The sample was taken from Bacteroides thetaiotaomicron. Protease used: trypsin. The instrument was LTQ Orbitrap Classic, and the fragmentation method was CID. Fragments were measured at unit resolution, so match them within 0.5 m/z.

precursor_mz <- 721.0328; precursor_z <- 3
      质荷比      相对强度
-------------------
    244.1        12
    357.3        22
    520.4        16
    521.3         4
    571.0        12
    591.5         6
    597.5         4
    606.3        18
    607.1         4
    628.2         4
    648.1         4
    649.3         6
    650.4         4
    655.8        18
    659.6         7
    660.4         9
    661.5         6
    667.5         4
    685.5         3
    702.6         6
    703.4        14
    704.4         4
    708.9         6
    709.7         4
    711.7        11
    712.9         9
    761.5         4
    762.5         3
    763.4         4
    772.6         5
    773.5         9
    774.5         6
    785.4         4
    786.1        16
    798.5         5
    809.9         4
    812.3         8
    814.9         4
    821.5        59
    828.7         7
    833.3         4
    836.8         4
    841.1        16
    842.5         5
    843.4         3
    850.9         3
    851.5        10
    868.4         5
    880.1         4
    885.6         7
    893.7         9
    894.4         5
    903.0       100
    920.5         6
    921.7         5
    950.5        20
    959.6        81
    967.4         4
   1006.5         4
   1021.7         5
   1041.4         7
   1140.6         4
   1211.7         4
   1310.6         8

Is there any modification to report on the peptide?
No, nothing to report.

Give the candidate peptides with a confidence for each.
QDLADGELAQVAVMEAYLPK (secure)

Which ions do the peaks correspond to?
y4 520.4, y5 591.5, y7 851.5, y8 950.5, y9 1021.7, y12++ 660.4, y15++ 809.9, b8 842.5, b10 1041.4, b11 1140.6, b11++ 571.0, b12 1211.7, b12++ 606.3, b13 1310.6, b13++ 655.8, b15++ 786.1, b16++ 821.5, y6-NH3 703.4, y2 or b2 244.1, y3 or b3 357.3, y17++ or b17++ 903.0, y18++ or b18++ 959.6, y6-NH3 M+1 704.4